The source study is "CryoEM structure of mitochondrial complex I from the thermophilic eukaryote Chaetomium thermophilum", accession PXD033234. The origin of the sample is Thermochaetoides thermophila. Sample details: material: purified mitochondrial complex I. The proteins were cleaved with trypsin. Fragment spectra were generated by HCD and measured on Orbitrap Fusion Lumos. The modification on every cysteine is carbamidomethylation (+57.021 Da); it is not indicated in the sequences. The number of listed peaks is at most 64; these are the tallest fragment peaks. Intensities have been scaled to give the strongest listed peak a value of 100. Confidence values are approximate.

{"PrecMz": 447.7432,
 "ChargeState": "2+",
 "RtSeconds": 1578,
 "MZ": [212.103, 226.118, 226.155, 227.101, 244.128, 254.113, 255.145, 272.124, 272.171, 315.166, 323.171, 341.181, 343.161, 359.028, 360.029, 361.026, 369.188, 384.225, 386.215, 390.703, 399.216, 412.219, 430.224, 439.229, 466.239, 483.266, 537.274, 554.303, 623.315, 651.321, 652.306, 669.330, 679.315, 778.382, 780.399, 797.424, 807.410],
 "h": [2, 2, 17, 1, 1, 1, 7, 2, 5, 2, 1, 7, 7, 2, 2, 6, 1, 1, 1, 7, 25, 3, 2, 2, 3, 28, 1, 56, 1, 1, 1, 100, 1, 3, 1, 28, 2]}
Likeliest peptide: NSLNPPPR 0.45; or NSLPNPPR 0.35
The order of two neighbouring residues is in doubt.
Fragment matches for the first candidate:
272.171: y2
315.166: b3
623.315: b6
255.145: y2-NH3
439.229: parent-NH3++